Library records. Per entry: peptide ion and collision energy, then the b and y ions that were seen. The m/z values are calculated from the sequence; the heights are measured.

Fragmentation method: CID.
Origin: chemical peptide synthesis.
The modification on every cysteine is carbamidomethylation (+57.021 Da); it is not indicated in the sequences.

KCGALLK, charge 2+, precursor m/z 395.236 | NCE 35
147.1128 21 y1
260.1969 7 y2
289.1329 7 b2
331.1887 11 y6++
346.1544 4 b3
373.2809 21 y3
444.3181 4 y4
501.3395 29 y5
530.2755 14 b5
643.3596 46 b6
661.3702 100 y6

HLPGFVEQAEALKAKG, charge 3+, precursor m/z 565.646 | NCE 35
251.1503 14 b2
275.1714 1 y3
390.7056 2 b7++
403.2664 2 y4
454.7349 1 b8++
458.2665 2 y9++
490.2534 4 b9++
516.3504 3 y5
522.7878 1 y10++
552.2929 4 b5
554.7747 2 b10++
587.3875 3 y6
590.2933 2 b11++
651.3613 5 b6
674.3670 1 y13++
716.4301 4 y7
722.8934 100 y14++
746.4014 3 b14++
779.4354 5 y15++
780.4039 4 b7
787.4672 4 y8
908.4625 1 b8
915.5258 2 y9
1044.5684 1 y10

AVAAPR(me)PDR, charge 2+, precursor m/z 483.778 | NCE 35
171.1128 15 b2
175.1190 42 y1
242.1499 26 b3
290.1459 2 y2
313.1870 6 b4
327.6877 12 y5++
339.2083 1 b7++
363.2063 45 y6++
387.1987 16 y3
398.7249 21 y7++
410.2398 2 b5
448.2591 9 y8++
580.3566 15 b6
654.3682 6 y5
677.4093 2 b7
725.4053 1 y6
792.4363 100 b8
796.4424 4 y7

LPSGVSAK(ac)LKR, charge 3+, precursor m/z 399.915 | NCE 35
211.1441 13 b2
372.7400 5 y6++
422.2742 3 y7++
450.7849 10 y8++
494.3009 94 y9++
542.8273 100 y10++

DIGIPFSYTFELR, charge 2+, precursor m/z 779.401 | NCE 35
229.1183 2 b2
286.1397 10 b3
399.2238 14 b4
580.2928 15 y9++
665.3617 4 y5
828.4250 2 y6
915.4570 2 y7
1159.5782 100 y9
1329.6837 2 y11

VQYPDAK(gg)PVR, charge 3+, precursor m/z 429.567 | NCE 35
175.1190 5 y1
186.1237 9 y3++
228.1343 28 b2
274.1874 2 y2
307.1927 13 y4++
342.7112 32 y5++
371.2401 76 y3
391.1976 31 b3
400.2247 6 y6++
448.7511 24 y7++
458.7298 19 b7++
488.2504 2 b4
530.2827 100 y8++
556.7904 3 b9++
594.3120 17 y9++
603.2773 12 b5
613.3780 2 y4
674.3144 8 b6
684.4152 1 y5
916.4523 1 b7

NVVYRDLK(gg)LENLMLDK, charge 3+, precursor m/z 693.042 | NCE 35
214.1186 9 b2
262.1397 3 y2
313.1870 9 b3
375.2238 4 y3
488.2626 1 y8++
506.2643 8 y4
551.8038 8 b8++
608.3458 8 b9++
609.3315 12 y9++
619.3484 5 y5
632.3515 4 b5
665.8736 11 y10++
672.8671 8 b10++
723.3871 2 y11++
729.8886 4 b11++
733.3913 14 y6
747.3784 6 b6
786.4307 6 b12++
801.4376 9 y12++
851.9509 3 b13++
860.4625 13 b7
862.4339 23 y7
882.9693 35 y13++
908.4929 8 b14++
932.5035 100 y14++
966.0064 10 b15++
975.5179 23 y8
982.0377 2 y15++
1102.6003 2 b8
1217.6559 1 y9

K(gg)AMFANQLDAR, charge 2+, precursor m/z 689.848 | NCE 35
246.1561 42 y2
314.1823 28 b2
332.1678 2 b5++
358.6879 1 y6++
361.1830 15 y3
389.1892 1 b6++
445.2228 54 b3
453.2185 1 b7++
474.2671 12 y4
533.2609 3 y9++
567.2740 2 b9++
568.7795 3 y10++
592.2912 34 b4
602.3256 18 y5
602.7926 4 b10++
663.3283 34 b5
716.3686 48 y6
777.3712 11 b6
787.4057 62 y7
905.4298 11 b7
934.4741 94 y8
1018.5139 14 b8
1065.5146 100 y9
1133.5408 47 b9
1136.5518 10 y10
1204.5779 8 b10

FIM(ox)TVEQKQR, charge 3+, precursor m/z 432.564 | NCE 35
175.1190 2 y1
261.1598 9 b2
280.1692 3 y4++
303.1775 1 y2
344.6905 1 y5++
394.2247 3 y6++
408.1952 5 b3
444.7485 14 y7++
497.2573 1 b8++
509.2428 7 b4
518.2662 100 y8++
559.3311 1 y4
574.8082 11 y9++